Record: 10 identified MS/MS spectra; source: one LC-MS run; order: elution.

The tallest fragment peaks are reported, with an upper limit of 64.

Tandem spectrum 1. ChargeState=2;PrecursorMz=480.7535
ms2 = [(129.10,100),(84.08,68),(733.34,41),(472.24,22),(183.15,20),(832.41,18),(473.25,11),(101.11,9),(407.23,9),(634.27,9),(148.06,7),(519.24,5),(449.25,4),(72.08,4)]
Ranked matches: {"KVVDKGADE": 0.99}
Error: +0.1 ppm; Protein: Large ribosomal subunit protein bL32 (rpmF, Q88LL9); Location: 52-60
Interpreted peaks: 72.08: immonium V; 84.08: immonium K-NH3; 101.11: a(1); 148.06: y(1); 407.23: b(8)^2; 472.24: precursor-NH3^2; 519.24: y(5); 634.27: y(6); 733.34: y(7); 832.41: y(8)

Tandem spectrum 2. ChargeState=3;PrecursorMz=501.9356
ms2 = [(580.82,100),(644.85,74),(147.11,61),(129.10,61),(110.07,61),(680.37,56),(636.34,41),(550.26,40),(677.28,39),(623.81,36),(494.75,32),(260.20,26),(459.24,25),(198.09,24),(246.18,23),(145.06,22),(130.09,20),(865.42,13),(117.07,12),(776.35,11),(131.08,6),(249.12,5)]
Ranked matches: {"GSAQSLRQEGMIVK": 0.90}
Error: -1.7 ppm; Protein: Adenosylhomocysteinase (ahcY, A5WA09); Location: 235-248
Interpreted peaks: 117.07: a(2); 129.10: y(1)-H2O; 130.09: y(1)-NH3; 145.06: b(2); 147.11: y(1); 198.09: b(3)-H2O; 246.18: y(2); 580.82: y(10)^2; 636.34: y(11)-NH3^2; 644.85: y(11)^2; 680.37: y(12)^2

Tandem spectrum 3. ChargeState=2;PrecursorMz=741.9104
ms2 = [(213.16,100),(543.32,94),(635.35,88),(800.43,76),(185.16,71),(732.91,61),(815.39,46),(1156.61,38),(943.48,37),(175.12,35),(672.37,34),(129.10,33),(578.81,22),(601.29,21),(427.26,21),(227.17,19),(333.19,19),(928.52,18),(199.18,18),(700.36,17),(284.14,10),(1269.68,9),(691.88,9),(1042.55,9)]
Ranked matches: {"LLEALKDVPEAER": 0.99}
Error: -1.8 ppm; Protein: dITP/XTP pyrophosphatase (PP_5100, Q88CT0); Location: 103-115
Interpreted peaks: 175.12: y(1); 199.18: a(2); 227.17: b(2); 427.26: b(4); 601.29: y(5); 700.36: y(6); 732.91: precursor-H2O^2; 815.39: y(7); 943.48: y(8)

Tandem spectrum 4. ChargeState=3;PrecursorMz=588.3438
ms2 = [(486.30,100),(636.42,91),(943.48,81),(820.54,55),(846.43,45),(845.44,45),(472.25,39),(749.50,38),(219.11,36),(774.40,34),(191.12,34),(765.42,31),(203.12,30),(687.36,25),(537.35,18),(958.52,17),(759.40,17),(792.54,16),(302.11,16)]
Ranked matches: {"ARPLVVIAPSSADPTLR": 0.90}
Error: -0.3 ppm; Protein: DUF4174 domain-containing protein (PP_2396, Q88K95); Location: 44-60
Interpreted peaks: 472.25: y(9)^2; 486.30: y(4); 537.35: b(5); 636.42: b(6); 749.50: b(7); 759.40: y(7); 792.54: a(8); 820.54: b(8); 846.43: y(8); 943.48: y(9)

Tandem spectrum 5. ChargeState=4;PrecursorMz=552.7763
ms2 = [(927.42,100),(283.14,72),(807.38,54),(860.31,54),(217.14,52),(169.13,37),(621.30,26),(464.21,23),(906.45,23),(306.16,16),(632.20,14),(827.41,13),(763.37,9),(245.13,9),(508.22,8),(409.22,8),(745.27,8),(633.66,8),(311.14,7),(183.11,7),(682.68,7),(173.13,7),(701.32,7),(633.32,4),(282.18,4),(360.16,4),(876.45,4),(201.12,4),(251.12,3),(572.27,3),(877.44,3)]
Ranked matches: {"YFMLKQDNIKPEEYFSR": 0.90}
Error: +1.8 ppm; Protein: Phosphonate transport system-binding protein (ptxB, Q88PM6); Location: 149-165
Interpreted peaks: 217.14: int ML-CO; 245.13: int ML; 283.14: a(2); 311.14: b(2); 409.22: y(3); 464.21: y(7)^2; 572.27: y(4); 633.32: y(15)^3; 633.66: y(15)^3 13C; 701.32: y(5); 763.37: y(12)^2; 827.41: y(13)^2; 927.42: y(7)

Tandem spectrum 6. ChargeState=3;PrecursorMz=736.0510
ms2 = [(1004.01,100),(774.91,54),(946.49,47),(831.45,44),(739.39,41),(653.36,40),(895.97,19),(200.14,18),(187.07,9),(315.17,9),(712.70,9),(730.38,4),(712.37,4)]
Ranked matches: {"AKDTELAGDAFSRLESGVALR": 0.90}
Error: -3.5 ppm; Protein: Periplasmic cystine-binding protein (fliY, Q88RA6); Location: 207-227
Interpreted peaks: 187.07: int DA; 200.14: b(2); 315.17: b(3); 653.36: y(12)^2; 712.37: y(20)^3; 712.70: y(20)^3 13C; 730.38: precursor-NH3^3; 739.39: y(14)^2; 774.91: y(15)^2; 831.45: y(16)^2; 895.97: y(17)^2; 946.49: y(18)^2; 1004.01: y(19)^2

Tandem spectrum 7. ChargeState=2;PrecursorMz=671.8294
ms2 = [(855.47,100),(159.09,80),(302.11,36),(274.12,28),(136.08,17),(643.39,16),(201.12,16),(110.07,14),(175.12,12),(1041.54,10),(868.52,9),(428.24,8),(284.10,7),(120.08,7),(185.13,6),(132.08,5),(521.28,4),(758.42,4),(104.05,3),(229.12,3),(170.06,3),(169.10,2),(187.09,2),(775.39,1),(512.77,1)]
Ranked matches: {"DWWPDQLNLR": 0.99}
Error: -1.7 ppm; Protein: Catalase-peroxidase (katG, Q88GQ0); Location: 21-30
Interpreted peaks: 159.09: immonium W; 175.12: y(1); 274.12: a(2); 284.10: b(2)-H2O; 302.11: b(2); 428.24: y(7)^2; 512.77: y(8)-NH3^2; 521.28: y(8)^2; 643.39: y(5); 758.42: y(6); 855.47: y(7); 1041.54: y(8)

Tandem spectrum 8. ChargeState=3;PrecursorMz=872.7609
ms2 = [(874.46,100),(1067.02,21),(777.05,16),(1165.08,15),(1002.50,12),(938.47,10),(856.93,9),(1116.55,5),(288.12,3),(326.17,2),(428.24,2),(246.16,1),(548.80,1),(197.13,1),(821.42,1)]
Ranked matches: {"TGEPVEQYAELIAYVTDRPGHDR": 0.90}
Error: -0.3 ppm; Protein: dTDP-glucose 4,6-dehydratase (rffG, Q88LZ1); Location: 284-306
Interpreted peaks: 288.12: b(3); 326.17: int EPV; 777.05: y(20)^3; 821.42: y(14)^2; 856.93: y(15)^2; 938.47: y(16)^2; 1002.50: y(17)^2; 1067.02: b(19)^2; 1116.55: y(19)^2; 1165.08: y(20)^2

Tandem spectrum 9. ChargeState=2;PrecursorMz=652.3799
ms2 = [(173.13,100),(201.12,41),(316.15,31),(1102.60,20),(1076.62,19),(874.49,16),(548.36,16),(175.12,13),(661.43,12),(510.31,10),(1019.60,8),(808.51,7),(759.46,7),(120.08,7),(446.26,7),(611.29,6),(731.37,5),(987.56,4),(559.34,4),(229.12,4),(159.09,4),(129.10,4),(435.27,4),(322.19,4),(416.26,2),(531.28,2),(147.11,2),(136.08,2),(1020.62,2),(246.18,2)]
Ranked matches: {"GAVGPNFIIIFR": 0.99}
Error: +0.3 ppm; Protein: 2,4-dienoyl-CoA reductase (fadH, Q88LC7); Location: 222-233
Interpreted peaks: 120.08: immonium F; 175.12: y(1); 322.19: y(2); 435.27: y(3); 510.31: y(8)^2; 548.36: y(4); 661.43: y(5); 808.51: y(6); 1019.60: y(8); 1076.62: y(9)
Probably mixed in: SLDLDSIIAEVK (2+), giving 147.11: y(1); 201.12: b(2); 246.18: y(2); 316.15: b(3); 446.26: y(4); 559.34: y(5); 759.46: y(7); 874.49: y(8); 1102.60: y(10)

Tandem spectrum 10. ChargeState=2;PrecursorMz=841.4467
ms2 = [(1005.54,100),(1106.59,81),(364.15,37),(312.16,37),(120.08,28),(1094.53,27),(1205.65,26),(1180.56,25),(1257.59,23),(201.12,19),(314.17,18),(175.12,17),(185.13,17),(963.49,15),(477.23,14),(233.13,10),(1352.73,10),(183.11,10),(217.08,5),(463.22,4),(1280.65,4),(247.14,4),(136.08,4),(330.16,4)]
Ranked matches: {"ISEFVTPQMLEFLK": 0.90}
Error: -0.5 ppm; Protein: Tim44-like domain-containing protein (PP_5353, Q88C30); Location: 193-206
Interpreted peaks: 120.08: immonium F; 183.11: b(2)-H2O; 201.12: b(2); 217.08: int SE; 247.14: int FV; 312.16: b(3)-H2O; 330.16: b(3); 364.15: int SEF; 463.22: int SEFV; 477.23: b(4); 1005.54: y(8); 1106.59: y(9); 1205.65: y(10); 1257.59: b(11)-H2O; 1352.73: y(11)

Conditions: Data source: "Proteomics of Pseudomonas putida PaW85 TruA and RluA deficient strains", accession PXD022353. Taxon: Pseudomonas putida KT2440. Experimental condition: strain: PaW85 (KT2440 isogenic); material: whole cells; genotype: rluA deletion; medium: M9 glucose + casamino acids; time: mid-log phase. The protein sample was treated with trypsin for digestion. The data come from LTQ Orbitrap XL.